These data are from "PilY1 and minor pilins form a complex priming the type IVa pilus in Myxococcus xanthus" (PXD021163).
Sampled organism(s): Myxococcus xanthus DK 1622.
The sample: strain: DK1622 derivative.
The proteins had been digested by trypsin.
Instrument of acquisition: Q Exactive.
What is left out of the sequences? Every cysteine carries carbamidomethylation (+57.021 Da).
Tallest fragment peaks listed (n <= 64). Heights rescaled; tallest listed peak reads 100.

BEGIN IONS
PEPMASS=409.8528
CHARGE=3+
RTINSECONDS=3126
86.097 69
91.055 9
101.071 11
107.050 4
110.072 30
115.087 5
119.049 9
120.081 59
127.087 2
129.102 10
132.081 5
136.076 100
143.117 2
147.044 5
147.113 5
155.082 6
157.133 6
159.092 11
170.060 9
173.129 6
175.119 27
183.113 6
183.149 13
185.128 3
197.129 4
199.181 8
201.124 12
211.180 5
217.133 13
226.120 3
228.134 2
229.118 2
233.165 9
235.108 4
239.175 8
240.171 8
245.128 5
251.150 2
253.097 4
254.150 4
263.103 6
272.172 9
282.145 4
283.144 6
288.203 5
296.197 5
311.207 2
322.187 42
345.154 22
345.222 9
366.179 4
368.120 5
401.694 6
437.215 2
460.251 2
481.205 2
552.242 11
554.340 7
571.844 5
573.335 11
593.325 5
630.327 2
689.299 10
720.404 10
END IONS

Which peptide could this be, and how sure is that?
1. YFDLHDDFR [confident]

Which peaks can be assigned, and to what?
{"immonium L/I": 86.097, "immonium H": 110.072, "immonium F": 120.081, "immonium Y": 136.076, "y1": 175.119, "int(DL-28)": 201.124, "int(DL)": 229.118, "int(FD-28)": 235.108, "int(LH)": 251.150, "int(FD)": 263.103, "a2": 283.144, "y2": 322.187, "y5^2+": 345.154, "int(DLH)": 366.179, "int(HDD)": 368.120, "y6^2+": 401.694, "y3": 437.215, "int(DLHD)": 481.205, "y4": 552.242, "y5": 689.299}

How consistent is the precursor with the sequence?
The theoretical m/z is 409.8525, which gives an error of +0.8 ppm.

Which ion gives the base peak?
Assignment for m/z 136.076: immonium Y, i.e. the immonium ion of tyrosine.

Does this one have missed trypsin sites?
None were missed.